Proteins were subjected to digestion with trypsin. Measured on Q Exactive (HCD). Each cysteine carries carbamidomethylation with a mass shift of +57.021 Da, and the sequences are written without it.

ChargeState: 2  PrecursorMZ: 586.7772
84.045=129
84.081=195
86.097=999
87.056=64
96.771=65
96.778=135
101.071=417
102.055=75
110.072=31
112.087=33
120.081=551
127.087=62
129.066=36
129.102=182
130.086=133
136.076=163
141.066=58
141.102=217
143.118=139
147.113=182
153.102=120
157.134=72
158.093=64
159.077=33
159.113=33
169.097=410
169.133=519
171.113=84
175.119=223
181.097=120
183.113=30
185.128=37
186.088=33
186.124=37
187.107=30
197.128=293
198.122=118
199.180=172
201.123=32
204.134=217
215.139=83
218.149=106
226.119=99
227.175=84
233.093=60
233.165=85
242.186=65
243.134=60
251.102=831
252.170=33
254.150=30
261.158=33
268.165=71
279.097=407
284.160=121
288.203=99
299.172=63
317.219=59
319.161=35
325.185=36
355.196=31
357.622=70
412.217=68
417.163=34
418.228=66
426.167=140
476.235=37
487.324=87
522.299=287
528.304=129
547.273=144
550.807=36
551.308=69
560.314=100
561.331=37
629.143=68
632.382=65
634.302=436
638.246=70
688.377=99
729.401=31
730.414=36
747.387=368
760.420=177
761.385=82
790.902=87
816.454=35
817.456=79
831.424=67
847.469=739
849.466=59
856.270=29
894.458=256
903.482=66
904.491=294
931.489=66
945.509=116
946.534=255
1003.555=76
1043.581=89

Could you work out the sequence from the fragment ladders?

The uncharged mass of the precursor at m/z 586.7772 (2+) is 1171.540 Da.

y ions read from the C-terminal end; the starting point is water plus a proton (19.018):
y1 147.113: +128.095 = K
y2 218.149: +71.036 = A
y4 476.235: +258.086 = a mass that would fit E + E
y5 547.273: +71.038 = A
y6 634.302: +87.029 = S
y7 747.387: +113.085 = L/I
y8 894.458: +147.071 = F
Whole peptide (MH+) minus the last y ion: 278.09 = a gap, perhaps D + Y, or F + M, or M + M(+15.99)

Reading the b ions from the N-terminus, with a proton (1.007) as the start:
b2 279.097: +278.090 = a gap, perhaps D + Y, or F + M, or M + M(+15.99)
b3 426.167: +147.070 = F

The steps fix {278.090}FLSA{258.086}AK, where a mass stands for residues that they leave open. Mass does not tell L from I, so L stands for either.

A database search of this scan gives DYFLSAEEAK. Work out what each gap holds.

278.090 Da is DY, whose residues add up to 278.090.
258.086 Da is EE, whose residues add up to 258.085.
Its calculated mass is 1171.540 Da, and the precursor gives 1171.540.

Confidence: high, 99%
Peak labels: 86.097 (immonium L/I), 251.102 (a2), 120.081 (immonium F), 634.302 (y6), 279.097 (b2), 747.387 (y7), 894.458 (y8), 84.081 (immonium K-NH3), 129.102 (y1-H2O), 147.113 (y1), 136.076 (immonium Y), 547.273 (y5), 426.167 (b3), 130.086 (y1-NH3), 84.045 (immonium E-H2O), 218.149 (y2), 102.055 (immonium E), 476.235 (y4), 417.163 (internal SAEE), 201.123 (y2-NH3)